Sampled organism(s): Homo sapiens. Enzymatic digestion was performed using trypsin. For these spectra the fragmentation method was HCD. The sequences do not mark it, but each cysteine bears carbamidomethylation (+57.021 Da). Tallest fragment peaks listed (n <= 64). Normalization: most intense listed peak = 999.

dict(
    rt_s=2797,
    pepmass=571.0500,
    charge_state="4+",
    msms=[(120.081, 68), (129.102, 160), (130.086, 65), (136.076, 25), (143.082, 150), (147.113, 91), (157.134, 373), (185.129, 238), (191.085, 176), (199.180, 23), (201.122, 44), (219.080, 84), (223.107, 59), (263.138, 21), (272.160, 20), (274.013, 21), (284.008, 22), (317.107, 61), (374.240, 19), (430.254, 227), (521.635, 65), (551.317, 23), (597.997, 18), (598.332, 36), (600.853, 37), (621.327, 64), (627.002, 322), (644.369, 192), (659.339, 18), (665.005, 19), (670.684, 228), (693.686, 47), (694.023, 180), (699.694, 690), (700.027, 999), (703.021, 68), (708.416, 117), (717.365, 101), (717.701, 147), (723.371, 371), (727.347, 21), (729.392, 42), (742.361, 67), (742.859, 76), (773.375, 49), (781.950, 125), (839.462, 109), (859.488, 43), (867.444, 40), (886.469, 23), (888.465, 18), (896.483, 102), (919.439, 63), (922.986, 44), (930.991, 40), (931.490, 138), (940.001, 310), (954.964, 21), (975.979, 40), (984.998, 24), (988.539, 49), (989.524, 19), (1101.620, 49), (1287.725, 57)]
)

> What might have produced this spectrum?
1) LASMSNDFKSVLEVRTENLK (almost certain)

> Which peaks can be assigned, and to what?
{"147.113": "y1", "374.240": "y3", "430.254": "y7^2", "988.539": "y8", "1101.620": "y9", "551.317": "y9^2", "600.853": "y10^2", "1287.725": "y11", "644.369": "y11^2", "708.416": "y12^2", "781.950": "y13^2", "521.635": "y13^3", "839.462": "y14^2", "896.483": "y15^2", "597.997": "y15^3", "940.001": "y16^2", "627.002": "y16^3", "670.684": "y17^3", "699.694": "y18^3", "723.371": "y19^3", "185.129": "b2", "272.160": "b3", "129.102": "y1-H2O", "130.086": "y1-NH3", "930.991": "y16-H2O^2", "931.490": "y16-NH3^2", "157.134": "a2", "191.085": "int SM-CO", "219.080": "int SM", "317.107": "int SND", "120.081": "Imm-F", "598.332": "y15^3+i", "700.027": "y18^3+i"}

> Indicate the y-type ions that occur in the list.
y1, y3, y7, y8, y9, y10, y11, y12, y13, y14, y15, y16, y17, y18 and y19.

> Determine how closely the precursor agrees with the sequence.
Taking 571.0519 as the calculated m/z, the error equals -3.3 ppm.

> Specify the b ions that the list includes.
b2 and b3.

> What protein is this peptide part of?
Syntaxin-5 (STX5, Q13190), residues 183 to 202.